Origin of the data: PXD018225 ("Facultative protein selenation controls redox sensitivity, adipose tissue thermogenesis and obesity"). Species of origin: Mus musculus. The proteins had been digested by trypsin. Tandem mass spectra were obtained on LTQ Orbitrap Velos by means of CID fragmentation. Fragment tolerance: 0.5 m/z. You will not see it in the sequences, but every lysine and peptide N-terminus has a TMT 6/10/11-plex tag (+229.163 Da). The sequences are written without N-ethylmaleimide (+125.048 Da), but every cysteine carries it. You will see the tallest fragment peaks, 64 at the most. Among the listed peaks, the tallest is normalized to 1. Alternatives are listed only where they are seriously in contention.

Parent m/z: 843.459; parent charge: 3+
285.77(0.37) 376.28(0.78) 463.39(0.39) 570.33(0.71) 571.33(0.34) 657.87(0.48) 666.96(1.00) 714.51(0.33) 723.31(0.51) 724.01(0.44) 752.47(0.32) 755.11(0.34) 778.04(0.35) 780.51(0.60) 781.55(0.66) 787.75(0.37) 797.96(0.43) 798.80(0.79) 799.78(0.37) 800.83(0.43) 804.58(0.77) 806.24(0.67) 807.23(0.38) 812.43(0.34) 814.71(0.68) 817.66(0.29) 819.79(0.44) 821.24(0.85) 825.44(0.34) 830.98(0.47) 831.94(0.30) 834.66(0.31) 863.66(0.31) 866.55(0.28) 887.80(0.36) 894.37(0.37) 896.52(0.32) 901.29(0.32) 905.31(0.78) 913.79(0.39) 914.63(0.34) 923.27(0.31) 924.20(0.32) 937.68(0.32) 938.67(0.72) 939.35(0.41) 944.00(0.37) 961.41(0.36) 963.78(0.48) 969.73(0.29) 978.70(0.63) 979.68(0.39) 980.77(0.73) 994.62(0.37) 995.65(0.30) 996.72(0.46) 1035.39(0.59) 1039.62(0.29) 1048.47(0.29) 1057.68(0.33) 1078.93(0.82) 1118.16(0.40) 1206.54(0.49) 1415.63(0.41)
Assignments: 376.28 y1 | 570.33 y3 | 780.51 y5 | 830.98 y13(2+) | 781.55 b4 | 817.66 b12(2+)
Putative peptide: LCPLSFGEGVEFDPLPPK
Estimated confidence: highly likely, 90%
Modifications: only the fixed ones
Matched intensity: 12%
Backbone bonds with an ion: 6 of 17
Source protein: Refilin-B (Rflnb, Q5SVD0)
Residues: 87-104
Precursor neutral mass: 2527.355 Da
Residues whose order the peaks leave open: L1-L4, F6-F12, P14-L15